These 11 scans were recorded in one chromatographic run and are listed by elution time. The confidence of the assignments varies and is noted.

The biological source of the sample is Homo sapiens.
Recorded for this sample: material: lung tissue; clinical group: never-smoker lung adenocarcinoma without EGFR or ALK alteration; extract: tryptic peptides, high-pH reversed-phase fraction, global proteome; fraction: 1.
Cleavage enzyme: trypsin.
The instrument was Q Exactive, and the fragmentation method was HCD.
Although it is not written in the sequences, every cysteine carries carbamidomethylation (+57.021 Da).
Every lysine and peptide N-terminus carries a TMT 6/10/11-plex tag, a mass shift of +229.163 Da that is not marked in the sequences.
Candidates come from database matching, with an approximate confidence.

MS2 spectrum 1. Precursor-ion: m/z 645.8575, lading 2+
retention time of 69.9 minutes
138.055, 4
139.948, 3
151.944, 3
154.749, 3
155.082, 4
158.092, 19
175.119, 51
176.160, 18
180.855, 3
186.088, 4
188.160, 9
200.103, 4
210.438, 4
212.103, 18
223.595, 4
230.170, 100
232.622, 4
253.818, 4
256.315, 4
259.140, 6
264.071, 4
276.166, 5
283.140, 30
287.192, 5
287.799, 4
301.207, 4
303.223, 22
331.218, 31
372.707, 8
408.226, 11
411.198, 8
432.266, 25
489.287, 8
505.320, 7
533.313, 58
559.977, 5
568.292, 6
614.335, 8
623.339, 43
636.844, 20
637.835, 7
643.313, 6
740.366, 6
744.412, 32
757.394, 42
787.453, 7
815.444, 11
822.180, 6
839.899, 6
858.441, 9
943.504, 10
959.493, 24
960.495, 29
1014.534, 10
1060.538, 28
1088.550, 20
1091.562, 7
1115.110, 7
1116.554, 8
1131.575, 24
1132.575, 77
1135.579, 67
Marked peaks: 175.119 -> y(1) +R, 276.166 -> y(2) +T, 757.394 -> y(7), 858.441 -> y(8) +T, 959.493 -> y(9) +T, 331.218 -> b(1) +T, 432.266 -> b(2) +T, 533.313 -> b(3) +T, 744.412 -> b(5) +PN, 815.444 -> b(6) +A, 943.504 -> b(7) +Q, 1014.534 -> b(8) +A, 158.092 -> y(1)-NH3, 259.140 -> y(2)-NH3, 643.313 -> y(6)-NH3, 740.366 -> y(7)-NH3, 303.223 -> a(1), 505.320 -> a(3), 787.453 -> a(6), 636.844 -> parent-NH3++, 283.140 -> int PNA, 411.198 -> int PNAQ, 230.170 -> tag ion, 960.495 -> y(9) M+1
Call: TTTPNAQATR isolated at M+1
Reliability: firm, 99%
Modifications: only the fixed ones; Elemental formula: C50[13C]4H93N16[15N]O19; Intensity explained: 55%; Bond coverage: 8 of 9; Order taken from the database: P4-N5

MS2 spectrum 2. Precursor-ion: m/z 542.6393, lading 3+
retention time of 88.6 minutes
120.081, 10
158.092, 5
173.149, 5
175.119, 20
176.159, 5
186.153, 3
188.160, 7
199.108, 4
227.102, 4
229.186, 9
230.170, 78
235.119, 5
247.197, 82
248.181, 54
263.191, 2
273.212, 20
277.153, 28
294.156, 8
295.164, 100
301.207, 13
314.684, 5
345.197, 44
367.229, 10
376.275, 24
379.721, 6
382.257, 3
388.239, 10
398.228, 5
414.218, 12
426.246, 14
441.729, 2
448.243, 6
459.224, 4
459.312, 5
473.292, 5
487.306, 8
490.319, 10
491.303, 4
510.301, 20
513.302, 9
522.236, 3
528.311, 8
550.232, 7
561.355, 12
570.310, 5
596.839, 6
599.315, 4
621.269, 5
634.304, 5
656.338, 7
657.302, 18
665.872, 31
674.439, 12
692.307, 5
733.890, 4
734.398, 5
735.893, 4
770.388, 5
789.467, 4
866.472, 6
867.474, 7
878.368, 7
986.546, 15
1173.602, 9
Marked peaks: 175.119 -> y(1) +R, 599.315 -> y(5), 656.338 -> y(6) +G, 866.472 -> y(8) +PL, 301.207 -> b(1) +A, 473.292 -> b(3) +AT, 379.721 -> b(5)++ +ER, 513.302 -> b(8)++ +PLG, 158.092 -> y(1)-NH3, 273.212 -> a(1), 230.170 -> tag ion, 867.474 -> y(8) M+1
Call: AATERPLGPPTER isolated at M+2
Reliability: fair, 75%

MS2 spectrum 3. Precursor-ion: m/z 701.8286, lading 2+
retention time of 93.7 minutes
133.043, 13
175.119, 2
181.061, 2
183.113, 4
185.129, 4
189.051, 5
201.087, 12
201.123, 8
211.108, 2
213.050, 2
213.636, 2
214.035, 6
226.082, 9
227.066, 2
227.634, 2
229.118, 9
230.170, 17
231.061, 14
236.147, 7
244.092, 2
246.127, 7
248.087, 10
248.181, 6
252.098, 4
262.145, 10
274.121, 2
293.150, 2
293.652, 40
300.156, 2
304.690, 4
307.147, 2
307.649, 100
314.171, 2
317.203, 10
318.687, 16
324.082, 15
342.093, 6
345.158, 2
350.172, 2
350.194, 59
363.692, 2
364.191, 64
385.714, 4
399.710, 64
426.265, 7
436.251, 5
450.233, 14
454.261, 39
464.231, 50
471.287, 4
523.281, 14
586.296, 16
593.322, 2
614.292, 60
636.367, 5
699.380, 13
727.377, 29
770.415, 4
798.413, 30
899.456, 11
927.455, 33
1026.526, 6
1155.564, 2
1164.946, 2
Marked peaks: 248.087 -> y(2) +ND, 317.203 -> b(1) +S, 454.261 -> b(2) +H, 614.292 -> b(3) +C, 727.377 -> b(4) +I, 798.413 -> b(5) +A, 399.710 -> b(5)++, 927.455 -> b(6) +E, 464.231 -> b(6)++, 1026.526 -> b(7) +V, 1155.564 -> b(8) +E, 231.061 -> y(2)-NH3, 436.251 -> b(2)-H2O, 426.265 -> a(2), 586.296 -> a(3), 699.380 -> a(4), 770.415 -> a(5), 899.456 -> a(6), 185.129 -> int IA, 201.087 -> int AE, 201.123 -> int EV-CO, 211.108 -> int EV-H2O, 226.082 -> int EN-H2O, 229.118 -> int EV, 244.092 -> int EN, 246.127 -> int CI-CO, 274.121 -> int CI, 300.156 -> int AEV, 314.171 -> int IAE, 345.158 -> int CIA, 133.043 -> Imm-C(cam), 230.170 -> tag ion
Call: SHCIAEVEND
Reliability: firm, 99%
Modifications: only the fixed ones; Elemental formula: C54[13C]4H92N15[15N]O22S; Precursor mass error: +2.1 ppm; Intensity explained: 54%; Bond coverage: 8 of 9; Order taken from the database: N9-D10

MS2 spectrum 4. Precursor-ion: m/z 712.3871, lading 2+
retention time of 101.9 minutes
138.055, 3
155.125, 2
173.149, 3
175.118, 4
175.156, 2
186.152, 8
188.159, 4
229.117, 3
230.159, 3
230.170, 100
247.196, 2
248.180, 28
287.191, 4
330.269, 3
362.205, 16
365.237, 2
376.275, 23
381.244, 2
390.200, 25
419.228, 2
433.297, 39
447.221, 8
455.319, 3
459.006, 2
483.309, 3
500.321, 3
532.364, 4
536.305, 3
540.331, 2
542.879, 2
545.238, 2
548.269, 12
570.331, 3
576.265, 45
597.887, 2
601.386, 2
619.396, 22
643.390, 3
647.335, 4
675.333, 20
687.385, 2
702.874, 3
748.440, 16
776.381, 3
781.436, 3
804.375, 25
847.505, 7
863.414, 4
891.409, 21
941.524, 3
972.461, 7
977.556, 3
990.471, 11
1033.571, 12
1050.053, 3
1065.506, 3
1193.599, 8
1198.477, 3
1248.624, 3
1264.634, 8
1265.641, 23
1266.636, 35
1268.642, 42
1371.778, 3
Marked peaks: 376.275 -> y(1) +K, 433.297 -> y(2) +G, 532.364 -> y(3) +V, 619.396 -> y(4) +S, 748.440 -> y(5) +E, 847.505 -> y(6) +V, 1033.571 -> y(8) +GE, 390.200 -> b(1) +C, 447.221 -> b(2) +G, 576.265 -> b(3) +E, 675.333 -> b(4) +V, 804.375 -> b(5) +E, 891.409 -> b(6) +S, 990.471 -> b(7) +V, 601.386 -> y(4)-H2O, 972.461 -> b(7)-H2O, 362.205 -> a(1), 419.228 -> a(2), 548.269 -> a(3), 647.335 -> a(4), 776.381 -> a(5), 863.414 -> a(6), 702.874 -> parent-H2O++, 229.117 -> int EV, 230.170 -> tag ion
Call: CGEVESVGK isolated at M+1
Reliability: firm, 99%
Modifications: only the fixed ones; Elemental formula: C54[13C]8H105N13[15N]2O20S; Intensity explained: 64%; Bond coverage: 8 of 8; Order taken from the database: none

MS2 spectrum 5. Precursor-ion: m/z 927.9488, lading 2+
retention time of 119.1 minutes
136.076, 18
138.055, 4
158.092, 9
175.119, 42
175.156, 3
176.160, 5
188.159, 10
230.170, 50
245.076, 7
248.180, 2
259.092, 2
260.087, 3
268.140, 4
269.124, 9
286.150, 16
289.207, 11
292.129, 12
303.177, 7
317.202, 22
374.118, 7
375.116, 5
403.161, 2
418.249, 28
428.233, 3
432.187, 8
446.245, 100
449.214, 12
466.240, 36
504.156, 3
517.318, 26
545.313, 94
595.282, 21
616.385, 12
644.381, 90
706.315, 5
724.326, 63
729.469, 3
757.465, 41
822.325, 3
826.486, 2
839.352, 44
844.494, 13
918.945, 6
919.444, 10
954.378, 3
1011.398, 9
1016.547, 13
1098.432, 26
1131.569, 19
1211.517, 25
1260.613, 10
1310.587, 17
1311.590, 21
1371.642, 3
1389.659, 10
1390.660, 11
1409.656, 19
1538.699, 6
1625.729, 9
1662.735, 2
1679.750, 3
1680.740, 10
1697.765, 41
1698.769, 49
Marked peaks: 175.119 -> y(1) +R, 303.177 -> y(2) +Q, 466.240 -> y(3) +Y, 595.282 -> y(4) +E, 724.326 -> y(5) +E, 839.352 -> y(6) +D, 954.378 -> y(7) +D, 1011.398 -> y(8) +G, 1098.432 -> y(9) +S, 1211.517 -> y(10) +L, 1310.587 -> y(11) +V, 1409.656 -> y(12) +V, 1538.699 -> y(13) +E, 317.202 -> b(1) +S, 446.245 -> b(2) +E, 545.313 -> b(3) +V, 644.381 -> b(4) +V, 757.465 -> b(5) +L, 844.494 -> b(6) +S, 1016.547 -> b(8) +GD, 1131.569 -> b(9) +D, 1260.613 -> b(10) +E, 1389.659 -> b(11) +E, 158.092 -> y(1)-NH3, 286.150 -> y(2)-NH3, 449.214 -> y(3)-NH3, 706.315 -> y(5)-H2O, 822.325 -> y(6)-NH3, 428.233 -> b(2)-H2O, 826.486 -> b(6)-H2O, 1371.642 -> b(11)-H2O, 289.207 -> a(1), 418.249 -> a(2), 517.318 -> a(3), 616.385 -> a(4), 729.469 -> a(5), 918.945 -> parent-H2O++, 245.076 -> int DE, 259.092 -> int EE, 260.087 -> int SGD, 292.129 -> int YQ, 374.118 -> int DEE, 375.116 -> int SGDD, 136.076 -> Imm-Y, 230.170 -> tag ion, 919.444 -> parent-H2O++ M+1, 1311.590 -> y(11) M+1, 1390.660 -> b(11) M+1
Call: SEVVLSGDDEEYQR
Reliability: firm, 99%
Modifications: only the fixed ones; Elemental formula: C75[13C]4H124N19[15N]O31; Precursor mass error: -0.8 ppm; Intensity explained: 86%; Bond coverage: 13 of 13; Order taken from the database: none

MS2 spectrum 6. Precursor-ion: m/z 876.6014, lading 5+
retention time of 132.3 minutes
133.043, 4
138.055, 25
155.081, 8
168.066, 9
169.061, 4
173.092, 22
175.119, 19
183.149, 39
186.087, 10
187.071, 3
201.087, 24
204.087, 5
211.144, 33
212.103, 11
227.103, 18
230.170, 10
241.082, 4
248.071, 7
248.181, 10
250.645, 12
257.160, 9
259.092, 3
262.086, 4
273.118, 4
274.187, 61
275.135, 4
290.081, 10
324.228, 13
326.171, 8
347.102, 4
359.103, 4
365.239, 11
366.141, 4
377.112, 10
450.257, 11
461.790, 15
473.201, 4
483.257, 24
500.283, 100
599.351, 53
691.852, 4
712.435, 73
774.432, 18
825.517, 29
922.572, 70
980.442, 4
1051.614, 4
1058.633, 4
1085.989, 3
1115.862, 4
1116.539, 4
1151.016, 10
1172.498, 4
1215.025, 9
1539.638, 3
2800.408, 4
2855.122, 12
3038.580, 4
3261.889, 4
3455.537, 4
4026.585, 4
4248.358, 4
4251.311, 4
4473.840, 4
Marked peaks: 175.119 -> y(1) +R, 274.187 -> y(2) +V, 500.283 -> y(4) +PE, 250.645 -> y(4)++, 599.351 -> y(5) +V, 712.435 -> y(6) +I, 825.517 -> y(7) +L, 922.572 -> y(8) +P, 461.790 -> y(8)++, 1051.614 -> y(9) +E, 257.160 -> y(2)-NH3, 483.257 -> y(4)-NH3, 169.061 -> int EG-H2O, 183.149 -> int PL-CO, 186.087 -> int GQ, 187.071 -> int EG, 211.144 -> int PL, 212.103 -> int NP, 227.103 -> int EP, 241.082 -> int EE-H2O, 248.071 -> int SC, 259.092 -> int EE, 262.086 -> int CE-CO, 273.118 -> int GQS, 290.081 -> int CE, 324.228 -> int PLI, 326.171 -> int VPE, 347.102 -> int CEG, 359.103 -> int SCE-H2O, 377.112 -> int SCE, 133.043 -> Imm-C(cam), 230.170 -> tag ion
Call: AEGQSCESNPNLGYPCNHVM(ox)LSCCEGEEPLIVPEVR isolated at M+2
Reliability: fair, 70%
Also possible: AEGQSCESNP(ox)NLGYPCNHVMLSCCEGEEPLIVPEVR isolated at M+2 - speculative, 5%; AEGQSCESNPNLGYP(ox)CNHVMLSCCEGEEPLIVPEVR isolated at M+2 - speculative, 5%
The fragments leave the site open.

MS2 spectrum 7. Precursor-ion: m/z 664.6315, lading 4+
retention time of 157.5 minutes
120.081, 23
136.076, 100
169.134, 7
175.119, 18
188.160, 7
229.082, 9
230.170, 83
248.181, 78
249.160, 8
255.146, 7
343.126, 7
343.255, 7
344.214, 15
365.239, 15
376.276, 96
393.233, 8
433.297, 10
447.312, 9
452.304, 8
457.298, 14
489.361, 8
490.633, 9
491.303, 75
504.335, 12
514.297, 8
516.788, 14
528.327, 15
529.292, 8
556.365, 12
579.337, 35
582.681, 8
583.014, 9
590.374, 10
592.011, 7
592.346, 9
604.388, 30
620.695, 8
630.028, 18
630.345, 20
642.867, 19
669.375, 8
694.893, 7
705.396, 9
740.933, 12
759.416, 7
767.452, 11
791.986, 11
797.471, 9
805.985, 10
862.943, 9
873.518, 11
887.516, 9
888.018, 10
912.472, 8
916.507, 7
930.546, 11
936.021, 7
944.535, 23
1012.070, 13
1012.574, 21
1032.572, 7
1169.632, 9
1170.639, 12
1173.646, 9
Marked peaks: 376.276 -> y(1) +K, 491.303 -> y(2) +D, 604.388 -> y(3) +L, 767.452 -> y(4) +Y, 1032.572 -> b(6), 516.788 -> b(6)++, 805.985 -> b(11)++, 887.516 -> b(12)++ +Y, 592.011 -> b(12)+++, 944.535 -> b(13)++ +N, 630.028 -> b(13)+++, 642.867 -> b(8)-NH3++, 740.933 -> b(10)-NH3++, 797.471 -> b(11)-NH3++, 936.021 -> b(13)-NH3++, 120.081 -> Imm-F, 136.076 -> Imm-Y, 230.170 -> tag ion, 592.346 -> b(12)+++ M+1, 888.018 -> b(12)++ M+1
Call: RFEQLELRPVLYNYLDK isolated at M+1
Reliability: good, 85%
Modifications: only the fixed ones; Elemental formula: C118[13C]8H198N28[15N]2O32; Intensity explained: 52%; Bond coverage: 7 of 16; Order taken from the database: R1-E6, L7-L11

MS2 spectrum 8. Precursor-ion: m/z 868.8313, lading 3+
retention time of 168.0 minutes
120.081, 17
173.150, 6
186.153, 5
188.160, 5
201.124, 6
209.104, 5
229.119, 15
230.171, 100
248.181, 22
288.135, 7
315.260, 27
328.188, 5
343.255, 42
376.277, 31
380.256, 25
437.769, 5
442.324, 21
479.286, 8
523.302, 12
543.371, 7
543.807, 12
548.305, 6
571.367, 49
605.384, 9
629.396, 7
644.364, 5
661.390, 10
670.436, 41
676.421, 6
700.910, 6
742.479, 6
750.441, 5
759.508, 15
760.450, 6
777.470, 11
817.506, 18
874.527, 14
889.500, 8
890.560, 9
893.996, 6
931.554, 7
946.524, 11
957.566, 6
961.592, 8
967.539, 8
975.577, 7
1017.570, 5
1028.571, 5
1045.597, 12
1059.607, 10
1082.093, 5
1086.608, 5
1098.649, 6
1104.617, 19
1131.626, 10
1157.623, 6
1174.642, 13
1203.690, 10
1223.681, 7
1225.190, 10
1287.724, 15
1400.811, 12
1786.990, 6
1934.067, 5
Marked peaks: 376.277 -> y(1) +K, 759.508 -> y(4) +INR, 380.256 -> y(4)++, 437.769 -> y(5)++ +D, 931.554 -> y(6) +G, 1045.597 -> y(7) +N, 523.302 -> y(7)++, 1174.642 -> y(8) +E, 1287.724 -> y(9) +L, 644.364 -> y(9)++, 1400.811 -> y(10) +L, 700.910 -> y(10)++, 750.441 -> y(11)++ +V, 1786.990 -> y(14) +GTE, 893.996 -> y(14)++, 1934.067 -> y(15) +F, 967.539 -> y(15)++, 343.255 -> b(1) +I, 442.324 -> b(2) +V, 571.367 -> b(3) +E, 670.436 -> b(4) +V, 817.506 -> b(5) +F, 874.527 -> b(6) +G, 975.577 -> b(7) +T, 1104.617 -> b(8) +E, 1203.690 -> b(9) +V, 629.396 -> y(3)-NH3, 742.479 -> y(4)-NH3, 1028.571 -> y(7)-NH3, 1157.623 -> y(8)-NH3, 957.566 -> b(7)-H2O, 1086.608 -> b(8)-H2O, 315.260 -> a(1), 543.371 -> a(3), 201.124 -> int VE-CO, 229.119 -> int VE, 328.188 -> int VEV, 120.081 -> Imm-F, 230.171 -> tag ion
Call: IVEVFGTEVLLENGDINRK isolated at M+1
Reliability: firm, 99%
Modifications: only the fixed ones; Elemental formula: C111[13C]8H197N27[15N]2O35; Intensity explained: 75%; Bond coverage: 16 of 18; Order taken from the database: I16-R18

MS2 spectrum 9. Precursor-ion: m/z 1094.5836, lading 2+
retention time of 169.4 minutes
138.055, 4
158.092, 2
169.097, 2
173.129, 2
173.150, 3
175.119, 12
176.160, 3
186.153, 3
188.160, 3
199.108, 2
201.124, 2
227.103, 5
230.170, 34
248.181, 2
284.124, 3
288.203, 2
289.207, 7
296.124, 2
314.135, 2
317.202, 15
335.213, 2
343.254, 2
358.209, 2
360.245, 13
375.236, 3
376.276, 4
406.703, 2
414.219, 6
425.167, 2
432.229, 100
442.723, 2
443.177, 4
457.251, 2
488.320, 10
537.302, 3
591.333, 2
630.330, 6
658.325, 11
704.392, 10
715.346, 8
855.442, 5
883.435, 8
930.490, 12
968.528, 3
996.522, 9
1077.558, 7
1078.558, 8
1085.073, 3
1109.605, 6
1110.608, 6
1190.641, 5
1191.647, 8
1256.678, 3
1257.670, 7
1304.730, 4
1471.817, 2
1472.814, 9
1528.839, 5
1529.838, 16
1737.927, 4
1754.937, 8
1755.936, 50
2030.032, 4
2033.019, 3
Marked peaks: 175.119 -> y(1) +R, 288.203 -> y(2) +I, 375.236 -> y(3) +S, 488.320 -> y(4) +L, 704.392 -> y(6) +SE, 930.490 -> y(8) +PE, 1077.558 -> y(9) +F, 1190.641 -> y(10) +L, 1471.817 -> y(13) +PAL, 1528.839 -> y(14) +G, 1754.937 -> y(16) +PE, 317.202 -> b(1) +S, 432.229 -> b(2) +D, 658.325 -> b(4) +PE, 715.346 -> b(5) +G, 883.435 -> b(7) +PA, 996.522 -> b(8) +L, 1109.605 -> b(9) +L, 1256.678 -> b(10) +F, 158.092 -> y(1)-NH3, 358.209 -> y(3)-NH3, 414.219 -> b(2)-H2O, 289.207 -> a(1), 630.330 -> a(4), 855.442 -> a(7), 968.528 -> a(8), 1085.073 -> parent-NH3++, 169.097 -> int PA, 173.129 -> int LS-CO, 199.108 -> int PE-CO, 201.124 -> int LS, 227.103 -> int PE, 284.124 -> int PEG, 296.124 -> int PES-H2O, 314.135 -> int PES, 443.177 -> int PESE, 230.170 -> tag ion, 1078.558 -> y(9) M+1, 1110.608 -> b(9) M+1, 1191.647 -> y(10) M+1, 1472.814 -> y(13) M+1, 1529.838 -> y(14) M+1, 1755.936 -> y(16) M+1
Call: SDPEGPALLFPESELSIR isolated at M+2
Reliability: firm, 99%
Modifications: only the fixed ones; Elemental formula: C95[13C]4H157N22[15N]O32; Intensity explained: 85%; Bond coverage: 13 of 17; Order taken from the database: P3-E4, P6-A7, P11-E12, S13-E14

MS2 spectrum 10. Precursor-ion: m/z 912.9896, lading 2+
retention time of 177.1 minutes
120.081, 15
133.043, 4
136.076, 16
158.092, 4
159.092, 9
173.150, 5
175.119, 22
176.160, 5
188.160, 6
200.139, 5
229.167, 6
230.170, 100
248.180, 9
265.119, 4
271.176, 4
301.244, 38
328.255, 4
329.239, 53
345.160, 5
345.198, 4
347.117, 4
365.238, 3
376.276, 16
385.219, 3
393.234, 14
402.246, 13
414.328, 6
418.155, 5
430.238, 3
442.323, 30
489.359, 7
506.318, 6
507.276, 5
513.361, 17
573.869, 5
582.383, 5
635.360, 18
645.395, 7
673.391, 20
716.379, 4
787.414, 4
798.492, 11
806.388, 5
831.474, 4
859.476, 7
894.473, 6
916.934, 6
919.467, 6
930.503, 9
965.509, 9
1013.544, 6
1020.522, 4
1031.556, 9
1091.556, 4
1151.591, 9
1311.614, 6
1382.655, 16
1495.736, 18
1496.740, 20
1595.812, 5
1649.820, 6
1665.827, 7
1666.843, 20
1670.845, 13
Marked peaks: 175.119 -> y(1) +R, 402.246 -> y(3) +NL, 894.473 -> y(7), 965.509 -> y(8) +A, 1151.591 -> y(9) +W, 1311.614 -> y(10) +C, 1382.655 -> y(11) +A, 1495.736 -> y(12) +L, 329.239 -> b(1) +V, 442.323 -> b(2) +L, 513.361 -> b(3) +A, 673.391 -> b(4) +C, 859.476 -> b(5) +W, 930.503 -> b(6) +A, 1031.556 -> b(7) +T, 158.092 -> y(1)-NH3, 271.176 -> y(2)-NH3, 385.219 -> y(3)-NH3, 1013.544 -> b(7)-H2O, 301.244 -> a(1), 414.328 -> a(2), 645.395 -> a(4), 831.474 -> a(5), 265.119 -> int TY, 345.160 -> int LAC, 347.117 -> int CW, 418.155 -> int ACW, 133.043 -> Imm-C(cam), 136.076 -> Imm-Y, 159.092 -> Imm-W, 230.170 -> tag ion, 1496.740 -> y(12) M+1
Call: VLACWATYVENLR isolated at M+1
Reliability: firm, 99%
Modifications: only the fixed ones; Elemental formula: C80[13C]4H131N20[15N]O22S; Intensity explained: 67%; Bond coverage: 9 of 12; Order taken from the database: Y8-E10, N11-L12

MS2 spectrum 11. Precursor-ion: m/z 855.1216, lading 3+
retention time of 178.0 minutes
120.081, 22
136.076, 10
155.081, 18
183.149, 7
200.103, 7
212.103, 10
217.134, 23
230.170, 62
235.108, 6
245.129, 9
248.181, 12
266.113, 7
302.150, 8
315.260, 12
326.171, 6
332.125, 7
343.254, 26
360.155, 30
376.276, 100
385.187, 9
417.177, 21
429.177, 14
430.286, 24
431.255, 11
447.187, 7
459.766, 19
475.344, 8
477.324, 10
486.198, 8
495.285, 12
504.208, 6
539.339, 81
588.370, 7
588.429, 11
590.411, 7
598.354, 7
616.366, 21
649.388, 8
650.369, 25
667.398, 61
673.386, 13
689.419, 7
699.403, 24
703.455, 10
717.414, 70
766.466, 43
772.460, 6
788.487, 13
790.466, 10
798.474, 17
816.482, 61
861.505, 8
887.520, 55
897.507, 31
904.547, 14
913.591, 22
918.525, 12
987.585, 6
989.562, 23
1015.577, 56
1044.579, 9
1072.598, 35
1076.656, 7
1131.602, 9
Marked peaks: 376.276 -> y(1) +K, 539.339 -> y(2) +Y, 667.398 -> y(3) +Q, 766.466 -> y(4) +V, 897.507 -> y(5) +M, 1044.579 -> y(6) +F, 1131.602 -> y(7) +S, 343.254 -> b(1) +L, 430.286 -> b(2) +S, 616.366 -> b(3) +W, 717.414 -> b(4) +T, 816.482 -> b(5) +V, 887.520 -> b(6) +A, 1015.577 -> b(7) +Q, 1072.598 -> b(8) +G, 649.388 -> y(3)-H2O, 650.369 -> y(3)-NH3, 598.354 -> b(3)-H2O, 699.403 -> b(4)-H2O, 798.474 -> b(5)-H2O, 315.260 -> a(1), 588.370 -> a(3), 689.419 -> a(4), 788.487 -> a(5), 987.585 -> a(7), 155.081 -> int GP, 200.103 -> int AQ, 217.134 -> int PF-CO, 235.108 -> int SF, 245.129 -> int PF, 302.150 -> int GPF, 360.155 -> int PFD, 417.177 -> int GPFD, 447.187 -> int PFDS, 120.081 -> Imm-F, 136.076 -> Imm-Y, 230.170 -> tag ion
Call: LSWTVAQGPFDSFMVQYK isolated at M+1
Reliability: firm, 99%
Modifications: only the fixed ones; Elemental formula: C115[13C]8H182N24[15N]2O31S; Intensity explained: 78%; Bond coverage: 15 of 17; Order taken from the database: P9-D11